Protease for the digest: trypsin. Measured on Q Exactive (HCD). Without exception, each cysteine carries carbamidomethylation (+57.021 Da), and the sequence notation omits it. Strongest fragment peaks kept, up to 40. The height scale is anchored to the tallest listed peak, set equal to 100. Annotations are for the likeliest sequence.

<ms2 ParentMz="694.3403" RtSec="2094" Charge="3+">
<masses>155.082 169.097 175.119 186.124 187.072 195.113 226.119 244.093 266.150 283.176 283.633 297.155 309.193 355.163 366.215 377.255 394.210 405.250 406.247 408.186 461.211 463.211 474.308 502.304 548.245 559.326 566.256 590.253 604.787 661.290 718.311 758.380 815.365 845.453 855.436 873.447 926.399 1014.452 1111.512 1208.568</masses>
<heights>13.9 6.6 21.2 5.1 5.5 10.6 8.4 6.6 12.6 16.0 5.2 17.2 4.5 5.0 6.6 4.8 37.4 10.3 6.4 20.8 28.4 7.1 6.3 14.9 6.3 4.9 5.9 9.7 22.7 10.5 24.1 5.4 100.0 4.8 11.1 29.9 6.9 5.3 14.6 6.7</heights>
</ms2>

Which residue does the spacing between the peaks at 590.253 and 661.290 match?
The separation is 71.037, consistent with alanine (A) at residue mass 71.037.

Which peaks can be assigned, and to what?
175.119  y_1 +R
461.211  y_5
590.253  y_6 +E
661.290  y_7 +A
718.311  y_8 +G
815.365  y_9 +P
408.186  y_9^2
1014.452  y_11 +AQ
1111.512  y_12 +P
1208.568  y_13 +P
604.787  y_13^2
758.380  y_16^2 +PPL
855.436  y_18^2 +PP
187.072  b_2 +GE
244.093  b_3 +G
566.256  b_7
873.447  b_10 +PPL
926.399  y_10-NH3
463.211  y_10-H2O^2
548.245  b_7-H2O
845.453  a_10
155.082  int GP
169.097  int PA
195.113  int PP
226.119  int QP
266.150  int PPA
297.155  int PAQ
355.163  int PGAE
394.210  int PPAQ
405.250  int PPPL
502.304  int PPPPL

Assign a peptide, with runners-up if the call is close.
GEGAGPPPPLPPAQPGAEGGGDR
Estimated probability: 99%